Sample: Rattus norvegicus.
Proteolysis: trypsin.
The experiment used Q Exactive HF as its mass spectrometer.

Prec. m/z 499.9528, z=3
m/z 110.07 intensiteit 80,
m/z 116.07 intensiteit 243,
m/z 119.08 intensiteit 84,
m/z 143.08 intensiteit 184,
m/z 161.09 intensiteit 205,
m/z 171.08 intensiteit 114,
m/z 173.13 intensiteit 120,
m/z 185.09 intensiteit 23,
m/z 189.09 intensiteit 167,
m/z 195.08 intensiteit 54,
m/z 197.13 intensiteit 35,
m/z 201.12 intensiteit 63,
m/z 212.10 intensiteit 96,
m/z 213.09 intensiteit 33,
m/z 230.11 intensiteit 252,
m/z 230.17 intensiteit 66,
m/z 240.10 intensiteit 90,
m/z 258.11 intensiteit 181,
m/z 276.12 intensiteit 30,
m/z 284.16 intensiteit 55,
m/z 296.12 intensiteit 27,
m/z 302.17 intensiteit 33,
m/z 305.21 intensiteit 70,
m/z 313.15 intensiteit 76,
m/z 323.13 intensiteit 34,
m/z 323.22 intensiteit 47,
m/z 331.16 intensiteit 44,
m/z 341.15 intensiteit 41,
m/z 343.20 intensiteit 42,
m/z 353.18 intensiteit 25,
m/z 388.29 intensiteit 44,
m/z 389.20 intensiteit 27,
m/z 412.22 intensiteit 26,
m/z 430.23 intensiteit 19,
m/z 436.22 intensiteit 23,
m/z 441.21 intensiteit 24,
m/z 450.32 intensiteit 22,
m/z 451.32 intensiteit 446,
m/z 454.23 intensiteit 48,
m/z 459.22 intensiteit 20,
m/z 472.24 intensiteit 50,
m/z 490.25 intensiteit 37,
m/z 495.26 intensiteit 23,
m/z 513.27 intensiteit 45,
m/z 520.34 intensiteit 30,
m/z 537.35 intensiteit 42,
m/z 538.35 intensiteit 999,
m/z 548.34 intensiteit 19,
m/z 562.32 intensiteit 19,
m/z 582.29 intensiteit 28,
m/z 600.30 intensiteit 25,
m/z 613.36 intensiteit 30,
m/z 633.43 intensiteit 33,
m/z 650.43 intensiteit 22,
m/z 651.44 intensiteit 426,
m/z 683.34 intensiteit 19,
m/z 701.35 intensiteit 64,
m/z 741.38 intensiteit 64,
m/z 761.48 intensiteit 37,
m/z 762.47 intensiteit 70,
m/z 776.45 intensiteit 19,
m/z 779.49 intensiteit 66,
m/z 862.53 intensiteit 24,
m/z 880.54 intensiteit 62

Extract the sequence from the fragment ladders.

The precursor sits at m/z 499.9528 with charge 3+, so the neutral mass is 1496.837 Da.

y series, reading in from the C-terminus, initial value water plus a proton (19.018):
y1 451.32: +432.30 = K(+304.21)
y2 538.35: +87.03 = S
y3 651.44: +113.09 = L/I
y4 779.49: +128.05 = Q
y5 880.54: +101.05 = T
Remaining mass between the last y ion and MH+: 617.30 = an open gap

b series, read from the N-terminus, starting from a proton (1.007):
b2 189.09: +188.08 = maybe S + T; order not shown
b3 276.12: +87.03 = S
b4 389.20: +113.08 = L/I
b5 490.25: +101.05 = T

Given the precursor mass, the b ion at 490.25 and the y ion at 880.54 break bonds that are 128.06 apart: Q

Partial sequence: <gap 188.08>SLTQTQLSK[TMTpro]. L = Leu or Ile.

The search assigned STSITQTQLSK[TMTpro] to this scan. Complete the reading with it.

ST weighs 188.080, for the gap of 188.08.
The whole peptide comes to 1496.837 Da, against 1496.837 measured.

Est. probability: 0.99
Fragment ions:
- a2, 161.09
- b2-H2O, 171.08
- SI-CO internal, 173.13
- b2, 189.09
- SI internal, 201.12
- TQ-H2O internal, 212.10
- TQ internal, 230.11
- b3-H2O, 258.11
- b3, 276.12
- TSI-H2O internal, 284.16
- TSI internal, 302.17
- whole tag, 305.21
- TQT-H2O internal, 313.15
- TQT internal, 331.16
- ITQ internal, 343.20
- b4, 389.20
- SITQ internal, 430.23
- y1, 451.32
- TQTQ internal, 459.22
- b5-H2O, 472.24
- b5, 490.25
- y2-H2O, 520.34
- y2, 538.35
- b6-H2O, 600.30
- y3-H2O, 633.43
- y3, 651.44
- b7-H2O, 701.35
- y4-H2O, 761.48
- y4-NH3, 762.47
- y4, 779.49
- y5-H2O, 862.53
- y5, 880.54